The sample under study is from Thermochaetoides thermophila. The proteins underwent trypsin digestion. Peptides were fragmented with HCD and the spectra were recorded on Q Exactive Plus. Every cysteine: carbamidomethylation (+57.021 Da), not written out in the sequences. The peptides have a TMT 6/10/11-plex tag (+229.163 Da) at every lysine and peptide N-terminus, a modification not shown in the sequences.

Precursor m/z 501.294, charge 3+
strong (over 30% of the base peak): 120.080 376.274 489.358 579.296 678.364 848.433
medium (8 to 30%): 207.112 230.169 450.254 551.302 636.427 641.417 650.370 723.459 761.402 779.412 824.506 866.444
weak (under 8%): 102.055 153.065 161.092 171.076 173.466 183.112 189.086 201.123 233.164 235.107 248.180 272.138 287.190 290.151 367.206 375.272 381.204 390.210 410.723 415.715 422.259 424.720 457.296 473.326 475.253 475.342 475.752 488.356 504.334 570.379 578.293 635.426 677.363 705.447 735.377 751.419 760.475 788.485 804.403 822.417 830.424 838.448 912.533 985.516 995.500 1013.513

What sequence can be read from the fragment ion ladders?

For precursor m/z 501.294 and charge 3+: neutral mass 1500.860 Da.

y-ion ladder, read starting at the C-terminus, from H2O plus a proton (19.018):
y1 376.274: +357.256 = K(+229.16)
y2 489.358: +113.084 = L/I
y3 636.427: +147.069 = F
y4 723.459: +87.032 = S
y5 824.506: +101.047 = T
Subtract the last y ion from the whole peptide (MH+): 677.36 = a gap of unknown composition

b ions read from the N-terminal end; the starting point is a proton (1.007):
b1 287.190: +286.183 = G with the terminal +229.16
b2 450.254: +163.064 = Y
b3 579.296: +129.042 = E
b4 678.364: +99.068 = V
b5 779.412: +101.048 = T
b6 866.444: +87.032 = S
b7 1013.513: +147.069 = F
From the last b ion up to MH+ less water: 470.34 = a gap, perhaps K(+229.16) + L/I

Calculated mass 1500.859 Da; matched peptide GYEVTSFLK. The mass differences alone cannot distinguish L from I.

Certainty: very high
What each peak is: 579.30 b3, 376.27 y1, 489.36 y2, 120.08 immonium F, 678.36 b4, 848.43 b6-H2O, 723.46 y4, 636.43 y3, 866.44 b6, 761.40 b5-H2O, 779.41 b5, 450.25 b2, 230.17 tag ion, 207.11 internal SF-CO, 551.30 a3, 650.37 a4, 824.51 y5, 171.08 internal TS-H2O, 838.45 a6, 1013.51 b7, 995.50 b7-H2O, 235.11 internal SF, 985.52 a7, 287.19 b1, 422.26 a2, 751.42 a5, 183.11 internal VT-H2O, 705.45 y4-H2O, 189.09 internal TS, 201.12 internal VT, 161.09 internal TS-CO, 102.06 immonium E